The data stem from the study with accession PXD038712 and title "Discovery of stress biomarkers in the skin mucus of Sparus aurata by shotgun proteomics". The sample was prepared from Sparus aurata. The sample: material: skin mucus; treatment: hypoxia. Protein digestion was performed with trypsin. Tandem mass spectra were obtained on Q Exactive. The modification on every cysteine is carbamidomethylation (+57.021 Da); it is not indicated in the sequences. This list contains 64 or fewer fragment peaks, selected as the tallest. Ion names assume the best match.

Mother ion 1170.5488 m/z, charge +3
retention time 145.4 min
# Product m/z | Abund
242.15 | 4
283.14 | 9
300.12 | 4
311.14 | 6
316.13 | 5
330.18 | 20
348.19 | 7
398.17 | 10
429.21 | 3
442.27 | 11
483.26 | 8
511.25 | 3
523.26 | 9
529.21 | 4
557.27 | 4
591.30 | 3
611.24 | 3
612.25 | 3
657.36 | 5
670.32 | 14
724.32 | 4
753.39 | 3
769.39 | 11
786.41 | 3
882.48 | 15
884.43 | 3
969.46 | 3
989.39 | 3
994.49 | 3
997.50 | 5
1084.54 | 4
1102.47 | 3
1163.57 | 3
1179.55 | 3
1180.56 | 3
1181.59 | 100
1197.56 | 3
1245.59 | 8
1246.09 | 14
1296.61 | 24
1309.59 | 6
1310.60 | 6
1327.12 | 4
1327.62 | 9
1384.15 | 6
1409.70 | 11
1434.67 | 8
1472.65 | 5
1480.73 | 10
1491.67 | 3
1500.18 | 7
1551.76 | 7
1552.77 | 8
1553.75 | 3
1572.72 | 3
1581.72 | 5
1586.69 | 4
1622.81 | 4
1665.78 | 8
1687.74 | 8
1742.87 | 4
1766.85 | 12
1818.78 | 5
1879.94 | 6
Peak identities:
523.26  y4
670.32  y5
769.39  y6
882.48  y7
997.50  y8
1084.54  y9
1181.59  y10
591.30  y10++
1296.61  y11
1409.70  y12
1480.73  y13
1551.76  y14
1622.81  y15
1766.85  y17
1879.94  y18
1245.59  y24++
1327.12  y25++
1384.15  y26++
1434.67  y27++
1500.18  y28++
1581.72  y29++
348.19  b3
511.25  b4
1163.57  y10-H2O
1491.67  y28-NH3++
1572.72  y29-H2O++
330.18  b3-H2O
483.26  a4
283.14  int(FY-CO)
300.12  int(DPS)
311.14  int(FY)
398.17  int(SFY)
529.21  int(SFYM)
1246.09  y24++ isotope
1327.62  y25++ isotope
1552.77  y14 isotope
Sequence: ISFYMTNYGEEGTHIGSAAALDPSDIVFGQYR, probability 0.99
PTMs: none; Molecular formula: C157H229N39O51S; Theoretical neutral mass: 3508.6245 Da; Bonds covered: 20 of 31; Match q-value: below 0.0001; Protein's organism: Sparus aurata; Stretches of unproven order: I1-F3, G9-H14, G16-S17, G29-R32